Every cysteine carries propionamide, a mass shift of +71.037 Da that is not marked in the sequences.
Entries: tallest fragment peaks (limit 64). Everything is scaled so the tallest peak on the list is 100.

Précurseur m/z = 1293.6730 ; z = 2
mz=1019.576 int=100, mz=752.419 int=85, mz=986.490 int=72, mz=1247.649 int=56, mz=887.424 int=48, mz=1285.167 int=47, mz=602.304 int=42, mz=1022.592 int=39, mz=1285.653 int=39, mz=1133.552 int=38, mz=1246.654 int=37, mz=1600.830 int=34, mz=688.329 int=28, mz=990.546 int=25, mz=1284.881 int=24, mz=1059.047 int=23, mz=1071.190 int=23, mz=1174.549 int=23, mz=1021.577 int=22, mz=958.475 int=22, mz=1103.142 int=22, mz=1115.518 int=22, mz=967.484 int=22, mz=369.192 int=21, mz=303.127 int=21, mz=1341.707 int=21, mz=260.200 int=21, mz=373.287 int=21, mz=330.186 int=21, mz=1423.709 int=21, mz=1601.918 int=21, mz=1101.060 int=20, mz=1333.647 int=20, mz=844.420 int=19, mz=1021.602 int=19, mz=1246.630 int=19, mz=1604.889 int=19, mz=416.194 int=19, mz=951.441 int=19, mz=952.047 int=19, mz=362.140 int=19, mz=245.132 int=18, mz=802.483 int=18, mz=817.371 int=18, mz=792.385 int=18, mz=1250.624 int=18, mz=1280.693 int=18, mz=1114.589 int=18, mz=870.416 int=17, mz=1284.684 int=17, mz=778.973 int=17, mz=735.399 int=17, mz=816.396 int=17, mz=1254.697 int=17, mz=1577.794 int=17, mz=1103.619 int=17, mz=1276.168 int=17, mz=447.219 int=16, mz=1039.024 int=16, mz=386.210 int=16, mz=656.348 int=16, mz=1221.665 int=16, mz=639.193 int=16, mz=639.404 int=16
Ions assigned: [(260.200, "y2 +LK"), (373.287, "y3 +L"), (752.419, "y6 +YSE"), (1019.576, "y9 +PAV"), (1101.060, "y20²⁺"), (1221.665, "y23²⁺ +GAL"), (386.210, "b5"), (688.329, "b8 +SQS"), (816.396, "b9 +Q"), (887.424, "b10 +A"), (986.490, "b11 +V"), (1133.552, "b12 +F"), (1246.654, "b13 +L"), (735.399, "y6-NH3"), (1284.684, "precursor-H2O²⁺"), (1285.167, "precursor-NH3²⁺"), (1247.649, "b13+i")]
Top hit: GSGALSQSQAVFLSSFPAVYSELLK - 99%
PTMs: none
Calculated mass: 2585.3377 Da
Precursor mass error: -2.4 ppm
Intensity explained: 40%
Bond coverage: 12 of 24
Protein: Dedicator of cytokinesis protein 4 (DOCK4, Q8N1I0)
Protein positions: 752-776
Observed mass: 2585.331 Da
Order not shown by the fragments: G1-S2, G3-L5, S6-S8, S14-F16, P17-V19, Y20-E22, L24-K25

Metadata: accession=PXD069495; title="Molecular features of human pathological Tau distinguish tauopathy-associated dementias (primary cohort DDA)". The sample was sourced from Homo sapiens. The sample: material: cerebral cortex; clinical group: chronic traumatic encephalopathy; extract: sarkosyl-insoluble fraction. The peptides result from digestion with trypsin. What were the spectra measured on? timsTOF Pro.